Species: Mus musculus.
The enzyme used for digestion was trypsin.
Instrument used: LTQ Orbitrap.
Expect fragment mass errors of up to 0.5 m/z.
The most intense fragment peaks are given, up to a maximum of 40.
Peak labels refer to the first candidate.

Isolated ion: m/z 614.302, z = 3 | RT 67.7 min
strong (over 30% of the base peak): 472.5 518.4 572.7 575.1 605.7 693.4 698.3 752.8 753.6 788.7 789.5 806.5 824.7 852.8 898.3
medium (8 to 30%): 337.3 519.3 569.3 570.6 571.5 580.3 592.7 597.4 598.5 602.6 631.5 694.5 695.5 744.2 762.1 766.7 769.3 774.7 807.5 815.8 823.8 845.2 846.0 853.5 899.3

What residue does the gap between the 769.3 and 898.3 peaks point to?
Observed 129.0, residue mass 129.0, matched to glutamate (E).

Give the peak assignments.
y3 337.3, y8++ 472.5, b9++ 518.4, y10++ 572.7, b10++ 575.1, y5 580.3, b11++ 631.5, y6 693.4, y6 isotope 694.5, b12++ 695.5, b6 698.3, b13++ 752.8, b7 769.3, b14++ 788.7, y7 806.5, y7 isotope 807.5, y14++ 823.8, b15++ 845.2, y15++ 852.8, b8 898.3, b8 isotope 899.3

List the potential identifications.
HGNMEEAEHLLQDAIK(+6)
Match confidence: 99%

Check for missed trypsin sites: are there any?
It has none.

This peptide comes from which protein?
Pre-mRNA-processing factor 39 (Prpf39, Q8K2Z2), residues 466 to 481.

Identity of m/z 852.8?
The peak at m/z 852.8 is assigned to y15++, which represents the last 15 residues (GNMEEAEHLLQDAIK), charge 2+.

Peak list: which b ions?
b6, b7, b8, b9, b10, b11, b12, b13, b14 and b15.